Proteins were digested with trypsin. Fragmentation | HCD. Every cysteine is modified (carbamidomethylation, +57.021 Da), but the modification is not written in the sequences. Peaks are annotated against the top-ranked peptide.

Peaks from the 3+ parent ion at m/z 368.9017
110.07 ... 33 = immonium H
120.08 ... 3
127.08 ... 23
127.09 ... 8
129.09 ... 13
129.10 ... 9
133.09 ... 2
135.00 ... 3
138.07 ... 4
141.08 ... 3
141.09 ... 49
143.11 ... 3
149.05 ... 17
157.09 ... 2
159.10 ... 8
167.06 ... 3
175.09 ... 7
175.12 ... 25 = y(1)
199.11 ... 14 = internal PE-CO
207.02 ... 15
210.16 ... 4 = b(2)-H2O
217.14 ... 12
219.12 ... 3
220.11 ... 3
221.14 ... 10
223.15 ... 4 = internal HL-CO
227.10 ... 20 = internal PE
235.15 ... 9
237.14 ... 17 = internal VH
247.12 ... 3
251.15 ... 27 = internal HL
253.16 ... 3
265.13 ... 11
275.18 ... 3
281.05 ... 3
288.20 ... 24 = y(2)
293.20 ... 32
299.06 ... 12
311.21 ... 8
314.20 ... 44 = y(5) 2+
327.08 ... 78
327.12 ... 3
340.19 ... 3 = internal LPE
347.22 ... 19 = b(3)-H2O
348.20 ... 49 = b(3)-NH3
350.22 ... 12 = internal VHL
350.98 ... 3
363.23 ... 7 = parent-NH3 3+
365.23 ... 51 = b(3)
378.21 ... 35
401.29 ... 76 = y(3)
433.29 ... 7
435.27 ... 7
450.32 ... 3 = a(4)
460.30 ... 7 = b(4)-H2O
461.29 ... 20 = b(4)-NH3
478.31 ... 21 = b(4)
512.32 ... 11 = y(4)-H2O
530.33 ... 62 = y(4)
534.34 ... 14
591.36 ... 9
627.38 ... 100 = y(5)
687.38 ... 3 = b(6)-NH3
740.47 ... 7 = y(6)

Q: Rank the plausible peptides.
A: KVHLPELLR
Certainty: 0.99

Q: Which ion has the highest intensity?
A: The ion y(5) accounts for m/z 627.38: the last 5 residues (PELLR), charge 1+.